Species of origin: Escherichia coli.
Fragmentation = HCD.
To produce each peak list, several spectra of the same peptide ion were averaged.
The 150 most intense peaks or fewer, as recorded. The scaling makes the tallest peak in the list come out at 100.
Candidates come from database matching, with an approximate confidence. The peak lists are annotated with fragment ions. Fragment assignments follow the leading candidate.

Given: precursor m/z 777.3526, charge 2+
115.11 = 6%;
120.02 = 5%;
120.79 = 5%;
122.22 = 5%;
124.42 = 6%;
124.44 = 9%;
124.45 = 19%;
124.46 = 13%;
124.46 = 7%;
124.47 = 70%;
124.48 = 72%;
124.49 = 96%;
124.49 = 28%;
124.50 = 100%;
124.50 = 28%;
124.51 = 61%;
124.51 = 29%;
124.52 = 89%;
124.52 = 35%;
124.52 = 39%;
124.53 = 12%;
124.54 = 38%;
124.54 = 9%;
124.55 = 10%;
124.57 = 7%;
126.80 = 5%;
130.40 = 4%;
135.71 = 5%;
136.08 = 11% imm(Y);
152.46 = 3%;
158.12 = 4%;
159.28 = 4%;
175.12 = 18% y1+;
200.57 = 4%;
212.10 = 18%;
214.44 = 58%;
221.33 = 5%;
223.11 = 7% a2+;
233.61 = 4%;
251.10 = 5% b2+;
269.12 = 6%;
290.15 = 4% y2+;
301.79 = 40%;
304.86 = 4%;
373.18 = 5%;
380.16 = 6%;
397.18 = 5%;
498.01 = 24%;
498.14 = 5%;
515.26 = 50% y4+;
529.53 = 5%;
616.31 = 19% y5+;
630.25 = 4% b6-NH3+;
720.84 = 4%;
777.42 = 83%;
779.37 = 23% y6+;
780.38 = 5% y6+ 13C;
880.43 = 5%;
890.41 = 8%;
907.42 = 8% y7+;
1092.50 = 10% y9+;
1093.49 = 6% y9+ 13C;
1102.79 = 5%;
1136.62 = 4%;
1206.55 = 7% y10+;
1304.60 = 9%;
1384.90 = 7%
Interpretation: YSPNGQQYTPQDR - strong
Chemical formula: C66H96N20O24; Monoisotopic mass: 1552.6906 Da; Bond coverage: 9 of 12; Taxon: Escherichia coli; Stretches of unproven order: Y1-S2, G5-Q6, P10-Q11